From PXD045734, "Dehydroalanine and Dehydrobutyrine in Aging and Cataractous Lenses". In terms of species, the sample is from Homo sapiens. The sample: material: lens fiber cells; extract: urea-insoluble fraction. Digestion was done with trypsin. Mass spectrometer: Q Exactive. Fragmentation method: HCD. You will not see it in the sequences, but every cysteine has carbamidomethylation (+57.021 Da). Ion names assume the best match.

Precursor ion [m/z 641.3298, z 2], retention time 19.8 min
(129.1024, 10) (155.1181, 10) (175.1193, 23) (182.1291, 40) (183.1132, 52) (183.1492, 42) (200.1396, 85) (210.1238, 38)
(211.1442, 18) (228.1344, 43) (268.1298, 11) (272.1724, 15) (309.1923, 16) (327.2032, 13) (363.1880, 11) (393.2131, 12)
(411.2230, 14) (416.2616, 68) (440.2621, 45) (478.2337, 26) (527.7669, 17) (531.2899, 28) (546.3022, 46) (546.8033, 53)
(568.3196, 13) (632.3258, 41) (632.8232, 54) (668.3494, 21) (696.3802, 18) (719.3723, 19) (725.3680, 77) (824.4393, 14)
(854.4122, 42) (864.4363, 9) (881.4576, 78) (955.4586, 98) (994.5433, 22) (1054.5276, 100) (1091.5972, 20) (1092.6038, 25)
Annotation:
175.1193  y1 +R
416.2616  y4 +AGL
531.2899  y5 +D
668.3494  y6 +H
725.3680  y7 +G
363.1880  y7++
854.4122  y8 +E
955.4586  y9 +T
478.2337  y9++
1054.5276  y10 +V
527.7669  y10++
228.1344  b2 +QV
327.2032  b3 +V
210.1238  b2-H2O
309.1923  b3-H2O
411.2230  b4-NH3
200.1396  a2
632.3258  p-H2O++
632.8232  p-NH3++
Ranked matches:
1. QVVTEGHDAGLR, probability 99%
Modified residues: none; Share of listed intensity explained: 59%; Bonds covered: 8 of 11; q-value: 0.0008; Protein: Periaxin (PRX, Q9BXM0); Position in protein: 1133-1144; Protein's organism: Homo sapiens; Stretches of unproven order: Q1-V2, A9-L11